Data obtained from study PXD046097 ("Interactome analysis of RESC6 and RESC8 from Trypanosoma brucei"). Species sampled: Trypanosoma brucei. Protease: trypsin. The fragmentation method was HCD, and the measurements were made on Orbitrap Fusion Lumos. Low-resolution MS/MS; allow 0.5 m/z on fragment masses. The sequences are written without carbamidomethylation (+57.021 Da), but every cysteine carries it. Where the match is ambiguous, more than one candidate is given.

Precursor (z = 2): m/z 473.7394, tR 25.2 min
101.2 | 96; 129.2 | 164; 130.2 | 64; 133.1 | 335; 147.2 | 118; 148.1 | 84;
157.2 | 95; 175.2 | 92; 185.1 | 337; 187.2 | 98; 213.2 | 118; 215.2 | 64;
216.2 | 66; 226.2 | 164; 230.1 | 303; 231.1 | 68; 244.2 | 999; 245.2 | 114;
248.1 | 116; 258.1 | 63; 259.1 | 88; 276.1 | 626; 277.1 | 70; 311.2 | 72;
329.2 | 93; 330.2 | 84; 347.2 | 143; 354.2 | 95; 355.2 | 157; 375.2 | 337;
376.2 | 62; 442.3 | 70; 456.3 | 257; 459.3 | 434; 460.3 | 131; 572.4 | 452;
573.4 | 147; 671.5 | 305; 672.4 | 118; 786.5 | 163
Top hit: CDVISQPK (prob. 0.99)
Modified residues: only the fixed ones
Chemical formula: C39H67N11O14S
Mass error: +5.6 ppm
Explained intensity: 75%
Cleavages seen: 6 of 7
Source protein: Uncharacterized protein (Tb10.26.0630, Q389K6)
Residues: 132-139
Neutral mass: 945.464 Da
Order taken from the database: S5-Q6
Interpreted peaks: 147.2 is y1 | 244.2 is y2 | 459.3 is y4 | 230.1 is y4²⁺ | 572.4 is y5 | 671.5 is y6 | 786.5 is y7 | 276.1 is b2 | 375.2 is b3 | 129.2 is y1-H2O | 226.2 is y2-H2O | 354.2 is y3-H2O | 355.2 is y3-NH3 | 442.3 is y4-NH3 | 258.1 is b2-H2O | 259.1 is b2-NH3 | 133.1 is a1 | 248.1 is a2 | 347.2 is a3 | 376.2 is b3 iso1 | 460.3 is y4 iso1 | 573.4 is y5 iso1 | 672.4 is y6 iso1